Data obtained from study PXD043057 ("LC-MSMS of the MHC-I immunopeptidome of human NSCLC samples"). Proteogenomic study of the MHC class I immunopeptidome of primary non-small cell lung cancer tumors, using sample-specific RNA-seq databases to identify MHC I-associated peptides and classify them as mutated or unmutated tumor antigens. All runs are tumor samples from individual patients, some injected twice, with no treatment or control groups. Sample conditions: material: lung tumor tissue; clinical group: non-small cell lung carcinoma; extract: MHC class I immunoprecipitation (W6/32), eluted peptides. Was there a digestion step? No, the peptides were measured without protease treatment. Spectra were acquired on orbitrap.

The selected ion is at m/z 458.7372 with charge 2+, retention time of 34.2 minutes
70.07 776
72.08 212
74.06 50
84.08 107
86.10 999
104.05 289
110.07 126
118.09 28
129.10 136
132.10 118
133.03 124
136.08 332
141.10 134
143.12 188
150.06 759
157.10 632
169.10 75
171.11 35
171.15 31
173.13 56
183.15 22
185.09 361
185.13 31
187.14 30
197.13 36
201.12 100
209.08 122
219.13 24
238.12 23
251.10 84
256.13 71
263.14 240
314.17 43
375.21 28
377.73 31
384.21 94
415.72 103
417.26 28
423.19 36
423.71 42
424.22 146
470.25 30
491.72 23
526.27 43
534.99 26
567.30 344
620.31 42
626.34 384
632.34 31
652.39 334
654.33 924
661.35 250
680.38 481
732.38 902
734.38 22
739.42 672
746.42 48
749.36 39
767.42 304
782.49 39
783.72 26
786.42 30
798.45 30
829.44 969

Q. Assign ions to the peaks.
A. y1 = 150.06; y2 = 263.14; y6 = 661.35; y7 = 732.38; y8 = 829.44; b2 = 185.09; b3 = 256.13; b5 = 526.27; b7 = 654.33; b8 = 767.42; b8++ = 384.21; b3-H2O = 238.12; b8-H2O++ = 375.21; a2 = 157.10; a7 = 626.34; a8 = 739.42; internal PA-CO = 141.10; internal PA = 169.10; internal AL = 185.13; internal PANRGA = 567.30; P immonium = 70.07; L/I immonium = 86.10; M immonium = 104.05

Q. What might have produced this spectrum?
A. SPANRGALM
P(correct): 99%

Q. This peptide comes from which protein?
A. Transmembrane 9 superfamily member 2 (TM9SF2, Q99805), residues 392 to 400.